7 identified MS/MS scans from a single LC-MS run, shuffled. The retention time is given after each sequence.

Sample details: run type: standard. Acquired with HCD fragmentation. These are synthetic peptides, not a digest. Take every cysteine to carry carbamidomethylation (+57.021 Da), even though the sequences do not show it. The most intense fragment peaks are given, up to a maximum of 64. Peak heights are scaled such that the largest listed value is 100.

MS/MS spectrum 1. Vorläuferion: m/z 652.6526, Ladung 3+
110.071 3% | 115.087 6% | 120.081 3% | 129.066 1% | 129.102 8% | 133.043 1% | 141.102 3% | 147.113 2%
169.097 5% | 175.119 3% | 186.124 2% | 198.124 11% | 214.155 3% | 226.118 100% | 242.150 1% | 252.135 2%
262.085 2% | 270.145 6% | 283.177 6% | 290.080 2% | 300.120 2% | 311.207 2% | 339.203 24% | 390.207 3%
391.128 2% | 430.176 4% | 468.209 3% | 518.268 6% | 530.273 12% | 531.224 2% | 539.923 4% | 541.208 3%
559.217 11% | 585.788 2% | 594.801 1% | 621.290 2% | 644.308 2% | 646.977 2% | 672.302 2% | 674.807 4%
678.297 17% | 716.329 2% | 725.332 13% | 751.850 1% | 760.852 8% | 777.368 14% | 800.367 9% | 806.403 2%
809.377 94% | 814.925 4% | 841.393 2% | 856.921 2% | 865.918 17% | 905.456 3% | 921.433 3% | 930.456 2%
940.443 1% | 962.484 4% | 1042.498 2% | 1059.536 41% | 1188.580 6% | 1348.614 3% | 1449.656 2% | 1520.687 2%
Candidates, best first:
1. PQIPATCEPGKVCGASAGR | 99%
Annotation: {"internal-GA": 129.066, "Imm-C(cam)": 133.043, "internal-PA-CO": 141.102, "internal-PA": 169.097, "y1+": 175.119, "internal-GK": 186.124, "a2+": 198.124, "internal-QI-CO": 214.155, "b2+": 226.118, "internal-QI": 242.150, "internal-PAT-H2O": 252.135, "internal-TC": 262.085, "internal-PAT": 270.145, "internal-PGK": 283.177, "internal-CE": 290.080, "a3+": 311.207, "b3+": 339.203, "y4+": 390.207, "internal-TCE": 391.128, "internal-PATC": 430.176, "y6+": 518.268, "y11++": 530.273, "y16+++": 539.923, "internal-PATCE": 559.217, "y12-H2O++": 585.788, "parent-NH3+++": 646.977, "y13++": 674.807, "y7+": 678.297, "y14-H2O++": 716.329, "y14++": 725.332, "y15-H2O++": 751.850, "y15++": 760.852, "y8+": 777.368, "y16-H2O++": 800.367, "y16++": 809.377, "y17-H2O++": 856.921, "y17++": 865.918, "y9+": 905.456, "y18-NH3++": 921.433, "y10+": 962.484, "y11+": 1059.536, "y12+": 1188.580, "y13+": 1348.614, "y14+": 1449.656, "y15+": 1520.687}
tR = 23.9 min

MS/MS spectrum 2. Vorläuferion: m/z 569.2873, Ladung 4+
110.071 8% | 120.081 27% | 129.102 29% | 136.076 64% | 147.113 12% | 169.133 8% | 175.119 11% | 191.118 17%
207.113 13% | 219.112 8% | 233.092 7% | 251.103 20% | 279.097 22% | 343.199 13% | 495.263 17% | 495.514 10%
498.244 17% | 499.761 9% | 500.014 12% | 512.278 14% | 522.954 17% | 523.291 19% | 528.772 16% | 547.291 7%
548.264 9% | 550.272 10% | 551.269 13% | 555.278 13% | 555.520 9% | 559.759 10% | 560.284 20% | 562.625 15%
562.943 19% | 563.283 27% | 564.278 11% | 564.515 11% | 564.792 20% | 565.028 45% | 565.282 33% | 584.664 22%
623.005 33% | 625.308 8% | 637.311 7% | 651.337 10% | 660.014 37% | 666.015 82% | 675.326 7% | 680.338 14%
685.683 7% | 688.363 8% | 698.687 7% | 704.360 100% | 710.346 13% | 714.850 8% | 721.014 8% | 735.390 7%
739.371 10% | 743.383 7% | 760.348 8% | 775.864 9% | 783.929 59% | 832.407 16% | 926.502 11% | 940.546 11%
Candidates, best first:
1. YDEDGKPFNQRSLLLGHER | 99%
Annotation: {"Imm-H": 110.071, "Imm-F": 120.081, "Imm-Y": 136.076, "y1+": 175.119, "a2+": 251.103, "b2+": 279.097, "y4+": 498.244, "y17++++": 499.761, "y17++++ isotope": 500.014, "y13+++": 522.954, "y13+++ isotope": 523.291, "b14+++": 555.278, "parent-H2O++++": 564.792, "parent-NH3++++": 565.028, "parent-NH3++++ isotope": 565.282, "y15+++": 584.664, "y16+++": 623.005, "y17+++": 666.015, "y18+++": 704.360, "b13++": 775.864, "y13++": 783.929, "b14++": 832.407}
tR = 30.0 min

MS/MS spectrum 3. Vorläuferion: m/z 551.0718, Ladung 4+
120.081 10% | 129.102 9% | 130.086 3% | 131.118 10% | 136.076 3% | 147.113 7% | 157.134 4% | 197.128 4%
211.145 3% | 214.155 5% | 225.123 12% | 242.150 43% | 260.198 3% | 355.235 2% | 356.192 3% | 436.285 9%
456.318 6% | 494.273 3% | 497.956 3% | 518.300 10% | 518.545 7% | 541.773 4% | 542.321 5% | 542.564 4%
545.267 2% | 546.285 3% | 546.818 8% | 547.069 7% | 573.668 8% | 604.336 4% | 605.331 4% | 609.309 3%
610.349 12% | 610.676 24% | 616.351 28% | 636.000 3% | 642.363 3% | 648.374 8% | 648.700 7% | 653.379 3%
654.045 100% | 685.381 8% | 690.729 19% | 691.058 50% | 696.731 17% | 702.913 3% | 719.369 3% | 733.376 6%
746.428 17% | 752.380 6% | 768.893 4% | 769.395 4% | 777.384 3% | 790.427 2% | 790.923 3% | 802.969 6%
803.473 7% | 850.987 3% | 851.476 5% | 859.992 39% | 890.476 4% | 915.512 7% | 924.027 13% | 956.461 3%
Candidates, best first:
1. IQIQNLSVRYDSSLKPVLK | 99%
Annotation: {"y1-H2O+": 129.102, "y1-NH3+": 130.086, "Imm-Y": 136.076, "y1+": 147.113, "internal-PV": 197.128, "a2+": 214.155, "b2-NH3+": 225.123, "b2+": 242.150, "y2+": 260.198, "b3+": 355.235, "internal-IQN": 356.192, "y8++": 436.285, "y4+": 456.318, "y13+++": 497.956, "b9-NH3++": 518.300, "parent-NH3++++": 546.818, "parent-NH3++++ isotope": 547.069, "y15+++": 573.668, "y16+++": 616.351, "y11++": 653.379, "y17+++": 654.045, "y18+++": 696.731, "y12++": 702.913, "y13++": 746.428, "y14++": 802.969, "y14++ isotope": 803.473, "y15-H2O++": 850.987, "y15-NH3++": 851.476, "y15++": 859.992, "y16-NH3++": 915.512, "y16++": 924.027}
tR = 39.4 min

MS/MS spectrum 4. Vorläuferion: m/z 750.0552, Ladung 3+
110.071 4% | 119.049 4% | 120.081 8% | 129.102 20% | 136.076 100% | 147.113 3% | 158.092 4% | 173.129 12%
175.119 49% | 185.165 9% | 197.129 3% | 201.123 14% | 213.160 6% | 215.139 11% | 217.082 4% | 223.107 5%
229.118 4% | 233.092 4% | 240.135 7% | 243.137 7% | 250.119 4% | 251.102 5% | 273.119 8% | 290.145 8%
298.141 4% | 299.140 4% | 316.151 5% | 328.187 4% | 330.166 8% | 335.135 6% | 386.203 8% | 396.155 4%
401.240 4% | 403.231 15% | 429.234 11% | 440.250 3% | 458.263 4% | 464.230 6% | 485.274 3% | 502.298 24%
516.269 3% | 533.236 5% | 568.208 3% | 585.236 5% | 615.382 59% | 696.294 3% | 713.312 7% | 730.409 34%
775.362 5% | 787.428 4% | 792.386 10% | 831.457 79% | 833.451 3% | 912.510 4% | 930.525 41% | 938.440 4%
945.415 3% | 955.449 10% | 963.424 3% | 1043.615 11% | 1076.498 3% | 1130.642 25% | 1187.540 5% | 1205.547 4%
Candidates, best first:
1. LEKSYGNYYSLVTDIVLDR | 99%
Annotation: {"Imm-Y": 136.076, "y1-NH3+": 158.092, "internal-SL-CO": 173.129, "y1+": 175.119, "internal-LV-CO": 185.165, "internal-SL": 201.123, "internal-LV": 213.160, "a2+": 215.139, "internal-TD": 217.082, "internal-SY-CO": 223.107, "internal-DI": 229.118, "internal-SY-H2O": 233.092, "b2+": 243.137, "internal-SY": 251.102, "y2-NH3+": 273.119, "y2+": 290.145, "internal-VTD-H2O": 298.141, "internal-VTD": 316.151, "internal-DIV": 328.187, "internal-TDI": 330.166, "internal-YGN": 335.135, "y3-NH3+": 386.203, "internal-SLVT": 401.240, "y3+": 403.231, "internal-LVTD": 429.234, "b4-H2O+": 440.250, "b4+": 458.263, "y4-NH3+": 485.274, "y4+": 502.298, "y5+": 615.382, "y6+": 730.409, "b7-NH3+": 775.362, "b7+": 792.386, "y7+": 831.457, "y8-H2O+": 912.510, "y8+": 930.525, "b8+": 955.449, "y9+": 1043.615, "y10+": 1130.642, "b10-H2O+": 1187.540, "b10+": 1205.547}
tR = 53.8 min

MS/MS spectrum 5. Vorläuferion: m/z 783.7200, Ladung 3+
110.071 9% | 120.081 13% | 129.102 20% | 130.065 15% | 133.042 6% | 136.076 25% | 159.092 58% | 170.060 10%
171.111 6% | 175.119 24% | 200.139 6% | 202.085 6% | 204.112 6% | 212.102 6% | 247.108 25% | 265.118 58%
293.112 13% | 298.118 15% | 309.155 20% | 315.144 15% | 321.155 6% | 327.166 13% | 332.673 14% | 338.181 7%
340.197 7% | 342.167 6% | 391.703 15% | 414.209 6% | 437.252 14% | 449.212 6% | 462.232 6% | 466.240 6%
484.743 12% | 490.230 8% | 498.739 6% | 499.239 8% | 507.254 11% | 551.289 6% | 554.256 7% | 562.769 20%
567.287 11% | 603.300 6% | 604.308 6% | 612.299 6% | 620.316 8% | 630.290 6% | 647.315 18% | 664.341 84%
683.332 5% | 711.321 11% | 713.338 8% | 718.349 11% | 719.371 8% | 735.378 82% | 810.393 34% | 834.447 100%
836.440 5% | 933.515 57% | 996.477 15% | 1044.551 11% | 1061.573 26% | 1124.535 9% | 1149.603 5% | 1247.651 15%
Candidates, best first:
1. EYPPNKNCVWQVVAPTQYR | 99%
Annotation: {"Imm-C(cam)": 133.042, "Imm-Y": 136.076, "Imm-W": 159.092, "internal-VA": 171.111, "y1+": 175.119, "internal-PN": 212.102, "a2+": 265.118, "b2+": 293.112, "internal-PPN": 309.155, "internal-WQ": 315.144, "y2-NH3+": 321.155, "internal-PTQ": 327.166, "y5++": 332.673, "y2+": 338.181, "internal-PNK": 340.197, "internal-PPNK": 437.252, "y3-NH3+": 449.212, "y3+": 466.240, "internal-PTQY": 490.230, "internal-PPNKN": 551.289, "y4+": 567.287, "y5-NH3+": 647.315, "y5+": 664.341, "internal-PPNKNC": 711.321, "internal-PNKNCV": 713.338, "y6-NH3+": 718.349, "y6+": 735.378, "y7+": 834.447, "y8+": 933.515, "y9-NH3+": 1044.551, "y9+": 1061.573, "y10+": 1247.651}
tR = 38.4 min

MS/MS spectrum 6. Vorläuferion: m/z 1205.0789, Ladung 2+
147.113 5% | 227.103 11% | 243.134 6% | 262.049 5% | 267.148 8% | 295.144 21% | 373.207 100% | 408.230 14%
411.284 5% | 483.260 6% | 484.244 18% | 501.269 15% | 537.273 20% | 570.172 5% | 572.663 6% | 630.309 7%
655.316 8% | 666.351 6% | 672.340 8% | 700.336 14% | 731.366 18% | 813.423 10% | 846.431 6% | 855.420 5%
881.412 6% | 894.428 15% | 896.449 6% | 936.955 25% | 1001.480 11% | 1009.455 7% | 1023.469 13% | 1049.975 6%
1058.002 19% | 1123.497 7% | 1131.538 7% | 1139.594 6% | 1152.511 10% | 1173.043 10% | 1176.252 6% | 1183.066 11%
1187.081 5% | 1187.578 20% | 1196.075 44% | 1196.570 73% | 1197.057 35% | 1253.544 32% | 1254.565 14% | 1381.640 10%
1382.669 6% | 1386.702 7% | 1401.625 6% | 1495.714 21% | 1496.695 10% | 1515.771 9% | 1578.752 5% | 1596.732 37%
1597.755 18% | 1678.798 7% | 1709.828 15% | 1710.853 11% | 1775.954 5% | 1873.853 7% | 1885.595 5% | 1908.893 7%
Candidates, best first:
1. FFLEYLTNKTEEYTEQPEK | 99%
Annotation: {"y1+": 147.113, "internal-PE": 227.103, "internal-LE": 243.134, "a2+": 267.148, "b2+": 295.144, "y3+": 373.207, "b3+": 408.230, "y4-H2O+": 483.260, "y4-NH3+": 484.244, "y4+": 501.269, "b4+": 537.273, "y5+": 630.309, "a5+": 672.340, "b5+": 700.336, "y6+": 731.366, "b6+": 813.423, "y14++": 855.420, "b14-H2O++": 881.412, "y7+": 894.428, "b7-H2O+": 896.449, "y15++": 936.955, "y16++": 1001.480, "y8+": 1023.469, "y17++": 1058.002, "b18-NH3++": 1123.497, "y18++": 1131.538, "b9-NH3+": 1139.594, "y9+": 1152.511, "parent-H2O++": 1196.075, "parent-NH3++": 1196.570, "y10+": 1253.544, "y11+": 1381.640, "b11+": 1386.702, "y12+": 1495.714, "y13-H2O+": 1578.752, "y13+": 1596.732, "b13+": 1678.798, "y14+": 1709.828, "b15+": 1908.893}
tR = 46.8 min

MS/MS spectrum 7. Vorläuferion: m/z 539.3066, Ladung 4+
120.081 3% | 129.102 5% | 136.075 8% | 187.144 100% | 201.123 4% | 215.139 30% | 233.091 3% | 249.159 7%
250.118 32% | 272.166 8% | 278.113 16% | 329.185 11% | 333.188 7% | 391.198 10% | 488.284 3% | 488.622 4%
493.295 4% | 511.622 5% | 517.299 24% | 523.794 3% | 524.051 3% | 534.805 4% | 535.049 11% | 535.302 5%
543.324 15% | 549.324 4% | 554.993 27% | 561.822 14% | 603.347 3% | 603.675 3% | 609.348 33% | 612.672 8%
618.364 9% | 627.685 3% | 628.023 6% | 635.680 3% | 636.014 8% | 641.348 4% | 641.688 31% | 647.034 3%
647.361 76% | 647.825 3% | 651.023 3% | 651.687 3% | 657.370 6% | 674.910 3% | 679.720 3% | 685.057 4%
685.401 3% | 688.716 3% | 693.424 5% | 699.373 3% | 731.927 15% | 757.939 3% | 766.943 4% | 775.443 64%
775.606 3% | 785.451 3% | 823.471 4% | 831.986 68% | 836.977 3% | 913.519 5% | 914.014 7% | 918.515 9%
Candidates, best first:
1. TLNYLSNLLHSIKNPLGTR | 99%
Annotation: {"Imm-Y": 136.075, "a2+": 187.144, "internal-LS": 201.123, "b2+": 215.139, "internal-NY-CO": 250.118, "y5++": 272.166, "internal-NY": 278.113, "b3+": 329.185, "y3+": 333.188, "internal-LNY": 391.198, "y13+++": 488.284, "y13+++ isotope": 488.622, "y9++": 493.295, "y14+++": 517.299, "parent-H2O++++": 534.805, "parent-NH3++++": 535.049, "parent-NH3++++ isotope": 535.302, "y5+": 543.324, "y15+++": 554.993, "y10++": 561.822, "y16+++": 609.348, "y11++": 618.364, "y17+++": 647.361, "y6+": 657.370, "y12++": 674.910, "y18+++": 685.057, "y13++": 731.927, "y14++": 775.443, "y15-NH3++": 823.471, "y15++": 831.986, "y16++": 913.519, "y16++ isotope": 914.014}
tR = 53.6 min